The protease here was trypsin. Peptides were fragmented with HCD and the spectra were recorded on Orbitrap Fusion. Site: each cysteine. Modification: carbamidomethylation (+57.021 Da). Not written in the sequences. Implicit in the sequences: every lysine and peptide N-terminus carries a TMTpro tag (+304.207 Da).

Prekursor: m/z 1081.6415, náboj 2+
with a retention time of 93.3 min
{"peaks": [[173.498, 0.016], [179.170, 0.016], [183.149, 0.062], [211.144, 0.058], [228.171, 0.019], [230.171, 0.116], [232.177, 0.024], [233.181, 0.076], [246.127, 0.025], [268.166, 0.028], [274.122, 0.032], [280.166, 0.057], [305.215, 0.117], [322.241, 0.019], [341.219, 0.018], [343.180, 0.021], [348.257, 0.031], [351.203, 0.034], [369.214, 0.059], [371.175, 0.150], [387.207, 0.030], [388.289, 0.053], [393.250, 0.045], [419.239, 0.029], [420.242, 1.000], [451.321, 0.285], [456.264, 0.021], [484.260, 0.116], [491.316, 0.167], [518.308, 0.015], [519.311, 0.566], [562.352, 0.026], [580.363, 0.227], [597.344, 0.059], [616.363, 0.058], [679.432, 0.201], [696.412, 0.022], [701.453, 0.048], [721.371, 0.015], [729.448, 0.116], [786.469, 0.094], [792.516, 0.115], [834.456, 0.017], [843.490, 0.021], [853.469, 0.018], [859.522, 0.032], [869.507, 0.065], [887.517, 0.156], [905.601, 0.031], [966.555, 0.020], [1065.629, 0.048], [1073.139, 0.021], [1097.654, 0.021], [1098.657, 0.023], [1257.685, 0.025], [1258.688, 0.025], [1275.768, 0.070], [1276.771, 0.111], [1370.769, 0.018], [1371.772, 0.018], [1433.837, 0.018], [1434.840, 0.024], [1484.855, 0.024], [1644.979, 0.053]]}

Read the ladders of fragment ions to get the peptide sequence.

A precursor at m/z 1081.6415 with charge 2+ means a neutral mass of 2161.268 Da.

The y ions, taken from the C-terminus, build up from water plus a proton (19.018):
y1 451.321: +432.303 = K(+304.21)
y2 580.363: +129.042 = E
y3 679.432: +99.069 = V
y4 792.516: +113.084 = L/I
y5 905.601: +113.085 = L/I
y6 1065.629: +160.028 = C(+57.02)
y8 1275.768: +210.139 = a gap consistent with L/I + P
y10 1433.837: +158.069 = a gap consistent with A + S, or G + T
Step from the last y ion to MH+: 728.44 = a stretch that the mass alone does not identify

b ladder, read from the N-terminal end, beginning with a proton (1.007):
b1 420.242: +419.235 = D with the terminal +304.21
b2 519.311: +99.069 = V
b3 616.363: +97.052 = P
b4 729.448: +113.085 = L/I
b5 786.469: +57.021 = G
b6 887.517: +101.048 = T
b8 1097.654: +210.137 = a gap consistent with L/I + P
b9 1257.685: +160.031 = C(+57.02)
b10 1370.769: +113.084 = L/I

These singly charged ions give only part of the sequence: DVPLGT(210.137 Da)CLLVEK. Leu and Ile weigh the same, so both are written L.

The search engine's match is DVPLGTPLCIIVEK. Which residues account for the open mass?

- PL: calculated 210.137, observed 210.137
Whole peptide: calculated 2161.268 Da, measured 2161.268.

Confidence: 0.99
Matched peaks: y1 (451.32), y2 (580.36), y3 (679.43), y4 (792.52), y5 (905.60), y6 (1065.63), y8 (1275.77), y10 (1433.84), b1 (420.24), b2 (519.31), b3 (616.36), b4 (729.45), b5 (786.47), b6 (887.52), b8 (1097.65), b9 (1257.69), b10 (1370.77), y2-H2O (562.35), b6-H2O (869.51), b7-H2O (966.56), a2 (491.32), a4 (701.45), a6 (859.52), precursor-NH3++ (1073.14), int. PL-CO (183.15), int. PL (211.14), int. LC-CO (246.13), int. PLG (268.17), int. LC (274.12), int. PLGT (369.21), int. PLC (371.18), int. LCI (387.21), int. PLCI (484.26), int. PLCII (597.34), int. PLCIIV (696.41), cleaved tag (305.22), b8 isotope (1098.66), b9 isotope (1258.69), b10 isotope (1371.77), y10 isotope (1434.84)